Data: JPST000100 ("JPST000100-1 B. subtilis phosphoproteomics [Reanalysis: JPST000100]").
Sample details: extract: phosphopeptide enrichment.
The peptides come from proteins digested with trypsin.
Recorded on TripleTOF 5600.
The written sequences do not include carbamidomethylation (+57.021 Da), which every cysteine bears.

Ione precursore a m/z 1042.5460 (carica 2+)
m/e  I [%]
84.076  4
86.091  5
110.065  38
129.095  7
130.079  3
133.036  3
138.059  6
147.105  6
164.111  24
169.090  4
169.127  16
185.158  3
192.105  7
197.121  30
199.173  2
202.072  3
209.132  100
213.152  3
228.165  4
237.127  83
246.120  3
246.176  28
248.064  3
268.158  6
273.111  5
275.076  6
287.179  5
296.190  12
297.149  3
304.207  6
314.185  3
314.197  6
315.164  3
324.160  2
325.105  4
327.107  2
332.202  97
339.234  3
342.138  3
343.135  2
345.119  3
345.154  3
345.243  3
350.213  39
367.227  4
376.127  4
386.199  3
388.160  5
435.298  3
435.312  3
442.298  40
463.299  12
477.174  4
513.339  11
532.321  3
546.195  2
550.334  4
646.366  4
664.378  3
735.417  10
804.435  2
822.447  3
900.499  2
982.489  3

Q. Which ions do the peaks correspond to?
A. 442.298 (y4); 513.339 (y5); 900.499 (y8); 350.213 (b3); 463.299 (b4); 550.334 (b5); 664.378 (b6); 735.417 (b7); 822.447 (b8); 982.489 (b9); 332.202 (b3-H2O); 532.321 (b5-H2O); 646.366 (b6-H2O); 804.435 (b8-H2O); 315.164 (int. ISN); 376.127 (int. TNC); 477.174 (int. CTTN)

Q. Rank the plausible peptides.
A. HVIISNASCTTNCLAPVVK [0.99]

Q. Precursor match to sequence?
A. The computed m/z is 1042.5350; the error is therefore +10.6 ppm.

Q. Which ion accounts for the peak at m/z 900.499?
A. The ion y8 gives the peak at m/z 900.499; it corresponds to the last 8 residues (NCLAPVVK), charge 1+.

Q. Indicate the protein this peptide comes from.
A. Glyceraldehyde-3-phosphate dehydrogenase 2 (gapB, O34425), residues 144 to 162.

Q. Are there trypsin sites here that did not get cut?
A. No site was missed.